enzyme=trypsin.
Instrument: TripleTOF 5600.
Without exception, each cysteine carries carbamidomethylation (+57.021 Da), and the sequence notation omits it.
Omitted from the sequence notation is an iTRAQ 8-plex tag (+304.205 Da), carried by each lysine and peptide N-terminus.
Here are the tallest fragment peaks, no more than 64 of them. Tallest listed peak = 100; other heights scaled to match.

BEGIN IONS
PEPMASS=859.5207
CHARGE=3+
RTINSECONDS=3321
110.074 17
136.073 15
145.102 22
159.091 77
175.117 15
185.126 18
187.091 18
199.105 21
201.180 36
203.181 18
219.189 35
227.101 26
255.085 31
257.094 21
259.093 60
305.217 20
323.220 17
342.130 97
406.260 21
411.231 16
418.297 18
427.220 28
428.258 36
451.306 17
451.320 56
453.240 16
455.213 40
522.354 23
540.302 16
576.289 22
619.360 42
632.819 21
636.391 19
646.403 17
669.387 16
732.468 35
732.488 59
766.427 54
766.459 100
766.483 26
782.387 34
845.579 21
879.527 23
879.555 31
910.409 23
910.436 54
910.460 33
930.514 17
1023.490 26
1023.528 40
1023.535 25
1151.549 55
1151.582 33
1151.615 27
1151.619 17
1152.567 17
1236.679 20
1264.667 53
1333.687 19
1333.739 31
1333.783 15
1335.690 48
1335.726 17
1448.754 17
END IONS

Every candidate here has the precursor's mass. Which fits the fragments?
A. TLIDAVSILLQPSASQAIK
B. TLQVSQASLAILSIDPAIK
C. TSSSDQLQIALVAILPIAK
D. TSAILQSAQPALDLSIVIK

C
Totals of matched b and y ions: 2 for A, 3 for B, 11 for C and 2 for D.

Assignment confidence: 0.99
Fragment matches: 451.320 y1, 522.354 y2, 732.488 y4, 845.579 y5, 406.260 b1, 782.387 b5, 910.436 b6, 1023.528 b7, 1151.582 b8, 1264.667 b9, 1335.690 b10, 1236.679 a9